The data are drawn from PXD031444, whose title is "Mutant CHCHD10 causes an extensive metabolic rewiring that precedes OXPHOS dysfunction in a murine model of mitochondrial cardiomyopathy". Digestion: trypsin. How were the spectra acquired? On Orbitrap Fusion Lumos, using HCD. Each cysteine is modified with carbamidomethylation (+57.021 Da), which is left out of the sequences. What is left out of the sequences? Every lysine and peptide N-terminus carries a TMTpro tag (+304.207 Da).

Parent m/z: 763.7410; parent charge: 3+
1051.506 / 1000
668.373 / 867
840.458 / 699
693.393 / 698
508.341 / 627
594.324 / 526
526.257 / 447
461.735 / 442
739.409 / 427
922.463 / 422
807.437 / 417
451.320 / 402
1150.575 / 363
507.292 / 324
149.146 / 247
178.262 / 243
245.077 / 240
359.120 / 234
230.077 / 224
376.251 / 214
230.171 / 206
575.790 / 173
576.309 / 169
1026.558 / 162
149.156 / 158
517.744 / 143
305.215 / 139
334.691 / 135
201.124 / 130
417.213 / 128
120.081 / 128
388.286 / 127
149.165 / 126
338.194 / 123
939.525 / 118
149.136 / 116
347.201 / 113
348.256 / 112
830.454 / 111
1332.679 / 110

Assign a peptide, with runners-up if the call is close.
- AMSVNDEVLSVTACGK | very strong

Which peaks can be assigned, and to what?
201.12 internal-LS, 230.08 internal-ND, 245.08 internal-DE, 305.22 cleaved tag, 334.69 y3^2, 348.26 a1, 359.12 internal-NDE, 376.25 b1, 451.32 y1, 507.29 b2, 508.34 y2, 576.31 b3-H2O, 594.32 b3, 668.37 y3, 693.39 b4, 739.41 y4, 807.44 b5, 840.46 y5, 922.46 b6, 939.53 y6, 1026.56 y7, 1051.51 b7, 1150.58 b8, 1332.68 b10-H2O

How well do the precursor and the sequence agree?
The calculated m/z equals 763.7407; accordingly, the error equals +0.4 ppm.